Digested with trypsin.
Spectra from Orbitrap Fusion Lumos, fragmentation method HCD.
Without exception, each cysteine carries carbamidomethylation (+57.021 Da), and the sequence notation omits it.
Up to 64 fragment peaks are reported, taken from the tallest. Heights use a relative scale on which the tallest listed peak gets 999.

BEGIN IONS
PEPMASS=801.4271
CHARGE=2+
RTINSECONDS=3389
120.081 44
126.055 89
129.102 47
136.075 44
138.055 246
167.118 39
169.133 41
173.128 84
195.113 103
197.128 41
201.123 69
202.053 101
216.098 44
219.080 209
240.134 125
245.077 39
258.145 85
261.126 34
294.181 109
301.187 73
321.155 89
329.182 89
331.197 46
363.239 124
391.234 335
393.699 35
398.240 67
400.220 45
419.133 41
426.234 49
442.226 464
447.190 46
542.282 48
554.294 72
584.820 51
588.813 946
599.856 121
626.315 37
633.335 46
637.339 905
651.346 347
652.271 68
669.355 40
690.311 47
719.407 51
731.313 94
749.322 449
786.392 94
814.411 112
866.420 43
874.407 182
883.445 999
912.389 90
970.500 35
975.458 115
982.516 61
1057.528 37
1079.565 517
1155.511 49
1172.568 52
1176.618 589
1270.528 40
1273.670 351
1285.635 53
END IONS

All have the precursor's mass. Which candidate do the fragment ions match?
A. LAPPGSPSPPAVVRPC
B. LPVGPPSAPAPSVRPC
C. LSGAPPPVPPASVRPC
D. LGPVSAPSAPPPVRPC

C, peptide LSGAPPPVPPASVRPC.

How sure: confident
Ions assigned: 167.118: internal PP-CO; 169.133: internal PV-CO; 173.128: a2; 195.113: internal PP; 197.128: internal PV; 201.123: b2; 216.098: internal SGA; 240.134: b3-H2O; 258.145: b3; 294.181: internal PPV; 301.187: a4; 329.182: b4; 391.234: internal PPPV; 398.240: a5; 426.234: b5; 442.226: y8++; 588.813: y11++; 637.339: y12++; 719.407: b8; 786.392: y7; 866.420: y8-NH3; 883.445: y8; 982.516: y9; 1079.565: y10; 1176.618: y11; 1273.670: y12